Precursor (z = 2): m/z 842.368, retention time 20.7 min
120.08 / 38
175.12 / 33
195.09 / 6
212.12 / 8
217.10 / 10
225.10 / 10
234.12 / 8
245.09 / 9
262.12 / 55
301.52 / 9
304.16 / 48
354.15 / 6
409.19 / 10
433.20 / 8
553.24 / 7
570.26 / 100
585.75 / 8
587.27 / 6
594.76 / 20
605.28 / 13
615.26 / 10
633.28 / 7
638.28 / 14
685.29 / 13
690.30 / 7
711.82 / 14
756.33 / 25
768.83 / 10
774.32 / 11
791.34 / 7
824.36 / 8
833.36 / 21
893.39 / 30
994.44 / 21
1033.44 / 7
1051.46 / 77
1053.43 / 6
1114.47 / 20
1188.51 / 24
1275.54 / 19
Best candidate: FNFSHGTHADHEER
Match probability: 99%
Formula: C72H98N24O24
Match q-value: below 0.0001
Protein: Pyruvate kinase (pyk, A0ABY6IF33)
Location: 33-46
Organism: Streptomyces peucetius
Residues whose order the peaks leave open: none
Interpreted peaks:
120.08 / 38 immonium F
175.12 / 33 y1
195.09 / 6 HG internal
212.12 / 8 n/a
217.10 / 10 n/a
225.10 / 10 SH internal
234.12 / 8 a2
245.09 / 9 b2-NH3
262.12 / 55 b2
301.52 / 9 n/a
304.16 / 48 y2
354.15 / 6 n/a
409.19 / 10 b3
433.20 / 8 y3
553.24 / 7 y4-NH3
570.26 / 100 y4
585.75 / 8 y10-H2O++
587.27 / 6 n/a
594.76 / 20 y10++
605.28 / 13 a5
615.26 / 10 b5-H2O
633.28 / 7 b5
638.28 / 14 y11++
685.29 / 13 y5
690.30 / 7 b6
711.82 / 14 y12++
756.33 / 25 y6
768.83 / 10 y13++
774.32 / 11 b7-NH3
791.34 / 7 b7
824.36 / 8 n/a
833.36 / 21 precursor-H2O++
893.39 / 30 y7
994.44 / 21 y8
1033.44 / 7 y9-H2O
1051.46 / 77 y9
1053.43 / 6 n/a
1114.47 / 20 b10
1188.51 / 24 y10
1275.54 / 19 y11

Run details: The sample was prepared from Streptomyces peucetius subsp. caesius. The industrial Streptomyces peucetius strain G001 was engineered with aclarubicin and rhodomycin pathway genes and a dnrS deletion to produce N,N-dimethylated anthracyclines. Label-free quantitative proteomics of the engineered strain MAG304, grown in E1 medium and harvested after 2, 3 or 4 days, was used to check whether the P450 DoxA is abundant enough. Peptides were generated by digestion with trypsin. Acquisition details: instrument Q Exactive HF, fragmentation HCD.